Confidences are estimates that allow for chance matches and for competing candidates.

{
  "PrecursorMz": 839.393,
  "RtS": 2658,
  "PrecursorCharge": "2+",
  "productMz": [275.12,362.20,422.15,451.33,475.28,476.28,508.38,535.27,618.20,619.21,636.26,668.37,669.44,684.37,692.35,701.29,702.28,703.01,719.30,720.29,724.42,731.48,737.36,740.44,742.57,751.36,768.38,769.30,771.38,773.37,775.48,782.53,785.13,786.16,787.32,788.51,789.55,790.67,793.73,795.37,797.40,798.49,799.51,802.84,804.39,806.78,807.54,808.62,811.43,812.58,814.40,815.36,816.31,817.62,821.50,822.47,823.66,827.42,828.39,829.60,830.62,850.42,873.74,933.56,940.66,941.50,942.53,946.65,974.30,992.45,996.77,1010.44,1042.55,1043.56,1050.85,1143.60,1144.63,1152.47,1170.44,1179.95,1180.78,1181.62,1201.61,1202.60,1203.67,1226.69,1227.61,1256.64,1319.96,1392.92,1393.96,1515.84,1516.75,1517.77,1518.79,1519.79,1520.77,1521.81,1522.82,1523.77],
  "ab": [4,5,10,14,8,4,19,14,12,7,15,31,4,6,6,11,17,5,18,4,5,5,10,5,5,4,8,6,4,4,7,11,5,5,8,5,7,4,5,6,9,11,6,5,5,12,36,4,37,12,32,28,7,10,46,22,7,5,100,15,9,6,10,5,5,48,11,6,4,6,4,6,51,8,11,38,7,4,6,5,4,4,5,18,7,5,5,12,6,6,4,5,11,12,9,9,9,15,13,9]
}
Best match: NC(+57.02)M(+15.99)LTTIC(+57.02)C(+57.02)GK(+304.21), confident, 99%
Modified residues: carbamidomethylation on C2, oxidation on M3, carbamidomethylation on C8, carbamidomethylation on C9 and a TMTpro tag on K11; Chemical formula: C60[13C]7H117N17[15N]2O22S4; Intensity explained: 46%; Backbone bonds with an ion: 10 of 10; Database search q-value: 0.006; Species: Homo sapiens; Observed mass: 1676.771 Da; Stretches of unproven order: none
Matched peaks: y1 451.33 | y2 508.38 | y3 668.37 | y4 828.39 | y5 941.50 | y6 1042.55 | y7 1143.60 | y8 1256.64 | y9++ 702.28 | y10++ 782.53 | b2 275.12 | b3 422.15 | b4 535.27 | b5 636.26 | b6 737.36 | b7 850.42 | b8 1010.44 | b9 1170.44 | b10 1227.61 | y4-NH3 811.43 | b5-H2O 618.20 | b6-H2O 719.30 | b8-H2O 992.45 | b9-H2O 1152.47 | y3 isotope 669.44 | y4-NH3 isotope 812.58 | y5 isotope 942.53 | y6 isotope 1043.56 | y7 isotope 1144.63

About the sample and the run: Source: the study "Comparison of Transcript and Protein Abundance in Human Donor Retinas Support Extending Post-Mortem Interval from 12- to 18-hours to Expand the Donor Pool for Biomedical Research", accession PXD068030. Species: Homo sapiens. Digestion: trypsin. The measurements used Orbitrap Eclipse as the mass spectrometer and CID for fragmentation. Expect fragment mass errors of up to 0.5 m/z.